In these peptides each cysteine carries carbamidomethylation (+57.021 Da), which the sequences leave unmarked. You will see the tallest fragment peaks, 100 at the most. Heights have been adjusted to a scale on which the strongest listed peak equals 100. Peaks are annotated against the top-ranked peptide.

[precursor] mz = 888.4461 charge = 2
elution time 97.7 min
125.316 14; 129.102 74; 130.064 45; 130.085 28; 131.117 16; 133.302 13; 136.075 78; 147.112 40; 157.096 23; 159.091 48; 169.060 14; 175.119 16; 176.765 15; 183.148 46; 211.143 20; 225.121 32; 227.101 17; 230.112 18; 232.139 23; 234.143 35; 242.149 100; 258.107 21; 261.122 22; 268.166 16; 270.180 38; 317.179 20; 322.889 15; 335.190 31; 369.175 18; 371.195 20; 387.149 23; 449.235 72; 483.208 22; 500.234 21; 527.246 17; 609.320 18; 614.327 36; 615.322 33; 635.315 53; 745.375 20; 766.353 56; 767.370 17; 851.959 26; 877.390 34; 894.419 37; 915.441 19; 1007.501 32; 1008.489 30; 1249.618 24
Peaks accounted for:
  147.112 y(1) +K
  234.143 y(2) +S
  335.190 y(3) +T
  449.235 y(4) +N
  635.315 y(5) +W
  766.353 y(6) +M
  894.419 y(7) +Q
  1007.501 y(8) +I
  1249.618 y(10) +EL
  157.096 b(2) +GV
  270.180 b(3) +I
  130.085 y(1)-NH3
  317.179 y(3)-H2O
  877.390 y(7)-NH3
  129.102 a(2)
  230.112 internal QE-CO
  242.149 internal IQ
  258.107 internal QE
  387.149 internal QEE
  500.234 internal IQEE
  159.091 imm(W)
Likeliest peptide: GVIQEELIQMWNTSK (prob. 99%)
Modifications: none; Monoisotopic mass: 1774.8924 Da; Source protein: ABC transporter, ATP-binding protein NrtD (NITMOv2_1273, A0A0K2G9Q5); Position in protein: 175-189; Protein's organism: Nitrospira moscoviensis; Neutral mass: 1774.878 Da; Residues the ladder does not order: G1-V2, Q4-E5, E6-L7

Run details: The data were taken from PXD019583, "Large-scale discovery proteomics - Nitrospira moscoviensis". Sample species: Nitrospira moscoviensis. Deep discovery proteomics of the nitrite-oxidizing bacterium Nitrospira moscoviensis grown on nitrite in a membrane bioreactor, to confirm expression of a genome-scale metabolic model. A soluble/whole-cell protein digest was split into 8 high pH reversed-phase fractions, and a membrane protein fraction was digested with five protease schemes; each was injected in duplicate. Recorded for this sample: run type: fraction series; strain: M-1; genome: NZ_CP011801.1; material: cells; medium: NOB mineral salts medium with nitrite; setting: membrane bioreactor, steady state; extract: soluble protein fraction, high pH reversed-phase fractionated; fraction: high pH fraction 7. The digest was prepared with trypsin. The instrument was Q Exactive.